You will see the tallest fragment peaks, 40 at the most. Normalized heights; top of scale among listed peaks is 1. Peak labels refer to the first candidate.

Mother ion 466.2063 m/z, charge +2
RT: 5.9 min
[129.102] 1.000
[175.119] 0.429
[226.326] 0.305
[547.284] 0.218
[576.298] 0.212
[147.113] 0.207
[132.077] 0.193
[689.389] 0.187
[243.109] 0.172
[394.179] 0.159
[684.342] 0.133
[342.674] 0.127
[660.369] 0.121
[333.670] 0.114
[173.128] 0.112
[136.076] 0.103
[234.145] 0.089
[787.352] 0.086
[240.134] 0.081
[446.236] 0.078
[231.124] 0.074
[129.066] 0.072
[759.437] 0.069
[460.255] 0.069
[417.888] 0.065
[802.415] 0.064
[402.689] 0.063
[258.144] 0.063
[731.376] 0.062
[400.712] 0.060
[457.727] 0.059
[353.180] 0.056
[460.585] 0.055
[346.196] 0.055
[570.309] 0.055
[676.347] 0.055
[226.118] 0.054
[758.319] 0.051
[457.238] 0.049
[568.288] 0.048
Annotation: 175.119 = y1 | 446.236 = y4 | 547.284 = y5 | 684.342 = y6 | 342.674 = y6++ | 333.670 = y6-H2O++ | 240.134 = int. TGV-H2O | 258.144 = int. TGV
Best candidate: SC(+57.02)HTGVDR
Confidence: 99%
Also possible: none
PTMs: carbamidomethylation on C2; Formula: C35H58N14O14S; Calculated mass: 930.3978 Da; Backbone bonds with an ion: 4 of 7; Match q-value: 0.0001

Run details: Source species: Rattus norvegicus. Sample conditions: strain: Brown Norway; material: visual cortex. Peptides were produced with trypsin as the protease. For these measurements the instrument was Orbitrap Exploris 480.